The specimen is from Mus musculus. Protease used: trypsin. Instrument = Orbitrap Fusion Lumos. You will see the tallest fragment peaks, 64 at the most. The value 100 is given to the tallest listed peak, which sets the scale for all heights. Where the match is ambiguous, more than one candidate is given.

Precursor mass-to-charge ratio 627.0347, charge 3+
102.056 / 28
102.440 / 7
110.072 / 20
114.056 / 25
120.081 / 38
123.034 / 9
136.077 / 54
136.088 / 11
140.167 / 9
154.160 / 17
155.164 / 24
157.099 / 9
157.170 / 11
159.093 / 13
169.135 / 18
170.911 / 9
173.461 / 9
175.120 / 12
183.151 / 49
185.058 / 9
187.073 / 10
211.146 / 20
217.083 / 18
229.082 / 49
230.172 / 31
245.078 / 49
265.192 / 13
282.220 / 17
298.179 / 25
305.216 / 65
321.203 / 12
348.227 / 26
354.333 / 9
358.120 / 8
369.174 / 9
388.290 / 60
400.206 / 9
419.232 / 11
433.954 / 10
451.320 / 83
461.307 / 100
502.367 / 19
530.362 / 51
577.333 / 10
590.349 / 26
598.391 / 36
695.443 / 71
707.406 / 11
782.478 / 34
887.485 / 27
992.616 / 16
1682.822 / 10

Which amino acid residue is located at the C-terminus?
Lysine [K].

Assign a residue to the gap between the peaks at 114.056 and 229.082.
The spacing of 115.026 matches aspartate (D), whose residue mass is 115.027.

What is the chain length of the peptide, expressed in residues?
11 amino acid residues.

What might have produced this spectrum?
[Acetyl]-ADEPK[TMTpro]PISPFK[TMTpro]
Estimated confidence: 0.99

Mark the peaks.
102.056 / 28 E immonium
102.440 / 7 unknown
110.072 / 20 unknown
114.056 / 25 b1+
120.081 / 38 F immonium
123.034 / 9 unknown
136.077 / 54 unknown
136.088 / 11 unknown
140.167 / 9 unknown
154.160 / 17 unknown
155.164 / 24 unknown
157.099 / 9 unknown
157.170 / 11 unknown
159.093 / 13 unknown
169.135 / 18 unknown
170.911 / 9 unknown
173.461 / 9 unknown
175.120 / 12 unknown
183.151 / 49 unknown
185.058 / 9 unknown
187.073 / 10 unknown
211.146 / 20 unknown
217.083 / 18 unknown
229.082 / 49 b2+
230.172 / 31 unknown
245.078 / 49 unknown
265.192 / 13 unknown
282.220 / 17 unknown
298.179 / 25 int PIS
305.216 / 65 whole tag
321.203 / 12 unknown
348.227 / 26 y3++
354.333 / 9 unknown
358.120 / 8 unknown
369.174 / 9 unknown
388.290 / 60 unknown
400.206 / 9 unknown
419.232 / 11 unknown
433.954 / 10 unknown
451.320 / 83 y1+
461.307 / 100 unknown
502.367 / 19 unknown
530.362 / 51 unknown
577.333 / 10 unknown
590.349 / 26 unknown
598.391 / 36 y2+
695.443 / 71 y3+
707.406 / 11 unknown
782.478 / 34 y4+
887.485 / 27 b5+
992.616 / 16 y6+
1682.822 / 10 unknown

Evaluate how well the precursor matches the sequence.
The calculated m/z comes out at 627.0322, for an error of +4.0 ppm.

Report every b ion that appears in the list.
b1, b2 and b5.

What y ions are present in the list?
y1, y2, y3, y4 and y6.